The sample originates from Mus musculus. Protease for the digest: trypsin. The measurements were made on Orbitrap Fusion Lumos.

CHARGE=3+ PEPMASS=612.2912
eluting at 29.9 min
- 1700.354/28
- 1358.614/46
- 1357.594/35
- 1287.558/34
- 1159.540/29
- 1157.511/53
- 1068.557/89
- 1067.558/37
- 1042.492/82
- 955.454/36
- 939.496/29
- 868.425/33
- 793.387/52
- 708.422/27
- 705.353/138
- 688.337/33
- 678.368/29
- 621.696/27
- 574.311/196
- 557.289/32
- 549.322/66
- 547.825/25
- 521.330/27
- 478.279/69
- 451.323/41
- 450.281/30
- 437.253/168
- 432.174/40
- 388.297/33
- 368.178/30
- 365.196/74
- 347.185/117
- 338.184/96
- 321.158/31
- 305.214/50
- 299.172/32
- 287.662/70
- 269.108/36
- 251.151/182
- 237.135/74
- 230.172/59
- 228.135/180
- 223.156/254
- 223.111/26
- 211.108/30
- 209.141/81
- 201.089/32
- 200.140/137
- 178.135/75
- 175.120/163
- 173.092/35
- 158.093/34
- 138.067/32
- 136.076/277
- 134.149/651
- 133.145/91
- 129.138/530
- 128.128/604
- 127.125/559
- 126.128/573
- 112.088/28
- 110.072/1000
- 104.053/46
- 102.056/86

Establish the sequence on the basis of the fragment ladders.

Charge 3+ and m/z 612.2912 put the neutral mass of the precursor at 1833.852 Da.

y series, C-terminal end first, starting from the mass of water plus a proton (19.018):
y1 175.120: +156.102 = R
y2 338.184: +163.064 = Y
y3 437.253: +99.069 = V
y4 574.311: +137.058 = H
y5 705.353: +131.042 = M
y6 868.425: +163.072 = Y
y7 955.454: +87.029 = S
y8 1042.492: +87.038 = S
y9 1157.511: +115.019 = perhaps D
y11 1357.594: +200.083 = a gap consistent with A + E
Taking the last y ion from MH+ leaves 477.27 = an unread stretch

b ladder from the N-terminus, baseline proton = 1.007:
b2 251.151: +250.144 = a gap consistent with H + L/I
b3 365.196: +114.045 = N
b4 478.279: +113.083 = L/I
b5 549.322: +71.043 = A
b6 678.368: +129.046 = E
b7 793.387: +115.019 = perhaps D

Partial sequence: [250.144 Da]NLAE[115.019 Da]SSYMHVYR. I and L are not distinguished.

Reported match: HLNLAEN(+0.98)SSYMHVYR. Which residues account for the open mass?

The gap of 250.144 is HL, calculated 250.143.
The gap of 115.019 is N(+0.98), calculated 115.027.
The whole peptide comes to 1833.847 Da, against 1833.852 measured.

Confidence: confident
Peak labels:
Imm-E: 102.056
Imm-M: 104.053
Imm-H: 110.072
Imm-R-NH3: 112.088
Imm-Y: 136.076
y1-NH3: 158.093
int(AE-CO): 173.092
y1: 175.120
int(LN-CO): 200.140
int(AE): 201.089
int(HV-CO): 209.141
a2: 223.156
int(LN): 228.135
int(HV): 237.135
b2: 251.151
int(MH): 269.108
y4²⁺: 287.662
int(NLA): 299.172
y2-NH3: 321.158
y2: 338.184
b3-H2O: 347.185
b3: 365.196
int(MHV): 368.178
int(YMH): 432.174
y3: 437.253
b4: 478.279
b5: 549.322
y4-NH3: 557.289
y4: 574.311
b6: 678.368
y5-NH3: 688.337
y5: 705.353
b7: 793.387
y6: 868.425
y7: 955.454
y8: 1042.492
y9: 1157.511
y11: 1357.594